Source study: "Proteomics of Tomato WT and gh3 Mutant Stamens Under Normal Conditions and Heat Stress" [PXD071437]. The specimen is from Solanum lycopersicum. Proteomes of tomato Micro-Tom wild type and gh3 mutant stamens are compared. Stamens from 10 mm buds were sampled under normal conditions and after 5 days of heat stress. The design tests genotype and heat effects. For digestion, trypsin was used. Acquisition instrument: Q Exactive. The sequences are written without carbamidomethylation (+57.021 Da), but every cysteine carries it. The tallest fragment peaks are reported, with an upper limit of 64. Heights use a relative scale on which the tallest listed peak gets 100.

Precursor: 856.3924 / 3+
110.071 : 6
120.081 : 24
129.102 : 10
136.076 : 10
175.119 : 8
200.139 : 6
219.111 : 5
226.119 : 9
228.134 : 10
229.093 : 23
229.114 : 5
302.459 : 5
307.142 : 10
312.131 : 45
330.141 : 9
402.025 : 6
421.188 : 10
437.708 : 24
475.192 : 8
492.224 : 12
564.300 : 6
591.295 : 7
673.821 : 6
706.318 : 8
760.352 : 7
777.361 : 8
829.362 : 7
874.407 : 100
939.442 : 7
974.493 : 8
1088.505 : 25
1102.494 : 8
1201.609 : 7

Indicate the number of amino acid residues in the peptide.
Residue count: 22.

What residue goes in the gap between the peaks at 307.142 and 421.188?
The spacing of 114.046 matches asparagine (N), whose residue mass is 114.043.

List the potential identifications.
NNTYPQNCFLNIDVPADVANCK (confidence 0.99)

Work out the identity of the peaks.
mz,ion
307.142,y2
421.188,y3
492.224,y4
591.295,y5
706.318,y6
777.361,y7
874.407,y8
437.708,y8++
1088.505,y10
229.093,b2
330.141,b3
129.102,y1-H2O
312.131,b3-H2O
475.192,b4-H2O
200.139,internal LN-CO
226.119,internal PQ
228.134,internal LN
120.081,imm. F
136.076,imm. Y

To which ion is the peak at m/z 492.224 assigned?
The peak at m/z 492.224 is assigned to y4, which represents the last 4 residues (ANCK), charge 1+.

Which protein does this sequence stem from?
Survival protein SurE-like phosphatase/nucleotidase domain-containing protein (A0A3Q7HPT3), residues 171 to 192.

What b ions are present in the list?
b2 and b3.